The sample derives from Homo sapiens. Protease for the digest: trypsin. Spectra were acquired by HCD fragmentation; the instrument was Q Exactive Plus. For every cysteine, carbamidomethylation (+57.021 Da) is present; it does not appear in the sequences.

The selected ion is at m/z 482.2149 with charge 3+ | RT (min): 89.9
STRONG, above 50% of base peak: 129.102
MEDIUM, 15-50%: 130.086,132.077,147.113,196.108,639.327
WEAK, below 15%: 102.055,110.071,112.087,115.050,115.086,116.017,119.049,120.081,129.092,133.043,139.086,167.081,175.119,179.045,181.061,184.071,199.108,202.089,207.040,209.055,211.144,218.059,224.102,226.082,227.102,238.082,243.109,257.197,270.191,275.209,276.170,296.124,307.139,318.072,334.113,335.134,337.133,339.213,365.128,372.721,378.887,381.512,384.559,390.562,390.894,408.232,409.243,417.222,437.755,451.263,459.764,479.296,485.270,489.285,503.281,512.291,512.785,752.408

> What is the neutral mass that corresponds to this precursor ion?
1443.623 Da, calculated as (m/z − 1.00728) × 3.

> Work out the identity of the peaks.
147.113  y1
275.209  y2
479.296  y4
639.327  y5
752.408  y6
243.109  b2
129.102  y1-H2O
130.086  y1-NH3
257.197  y2-H2O
226.082  b2-NH3
365.128  internal CGF
102.055  immonium E
120.081  immonium F
133.043  immonium C(cam)

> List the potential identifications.
NQGS[Phospho]PEICGFKK [99%]

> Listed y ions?
y1, y2, y4, y5 and y6.

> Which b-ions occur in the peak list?
b2.

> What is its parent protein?
Dedicator of cytokinesis protein 8 (DOCK8, Q8NF50), residues 136 to 147.

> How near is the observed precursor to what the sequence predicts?
Calculated m/z: 482.2145; error: +0.8 ppm.